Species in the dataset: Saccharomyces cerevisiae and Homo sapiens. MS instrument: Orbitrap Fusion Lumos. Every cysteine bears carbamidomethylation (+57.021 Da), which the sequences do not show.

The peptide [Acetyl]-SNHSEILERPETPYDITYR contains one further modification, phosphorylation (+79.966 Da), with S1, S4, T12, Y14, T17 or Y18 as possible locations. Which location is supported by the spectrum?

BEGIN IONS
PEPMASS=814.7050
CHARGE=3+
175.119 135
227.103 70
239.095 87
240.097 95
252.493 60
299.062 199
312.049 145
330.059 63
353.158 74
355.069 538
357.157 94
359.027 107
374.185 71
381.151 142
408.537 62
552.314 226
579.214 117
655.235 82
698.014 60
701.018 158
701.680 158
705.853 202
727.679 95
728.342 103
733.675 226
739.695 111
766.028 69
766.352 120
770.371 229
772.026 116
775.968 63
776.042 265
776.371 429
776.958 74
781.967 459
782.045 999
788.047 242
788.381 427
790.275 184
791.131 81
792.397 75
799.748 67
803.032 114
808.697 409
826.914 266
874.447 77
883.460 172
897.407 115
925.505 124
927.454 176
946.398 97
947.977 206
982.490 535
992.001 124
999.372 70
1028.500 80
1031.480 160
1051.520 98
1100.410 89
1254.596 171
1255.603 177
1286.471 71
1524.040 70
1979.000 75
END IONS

Compatible with b3 at 381.151 and y16 2+ at 1031.480: S4. Not compatible: S1. Fits S4, not T12: y12 2+ at 770.371, y13 2+ at 826.914 and y15 2+ at 947.977. It is S4, and not Y14, that fits y12 2+ at 770.371, y13 2+ at 826.914 and y15 2+ at 947.977. [Acetyl]-SNHS[Phospho]EILERPETPYDITYR, with S4 as the site.

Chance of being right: 0.99
Interpreted peaks: 175.119 y1 | 552.314 y4 | 927.454 y7 | 1028.500 y8 | 1254.596 y10 | 705.853 y11 2+ | 770.371 y12 2+ | 826.914 y13 2+ | 883.460 y14 2+ | 947.977 y15 2+ | 1031.480 y16 2+ | 733.675 y17 3+ | 381.151 b3 | 790.275 b6 | 874.447 y14-H2O 2+ | 982.490 y16-H3PO4 2+ | 579.214 b5-H3PO4 | 353.158 a3 | 782.045 prec-H3PO4 3+ | 808.697 prec-H2O 3+ | 227.103 internal-PE | 1255.603 y10 M+1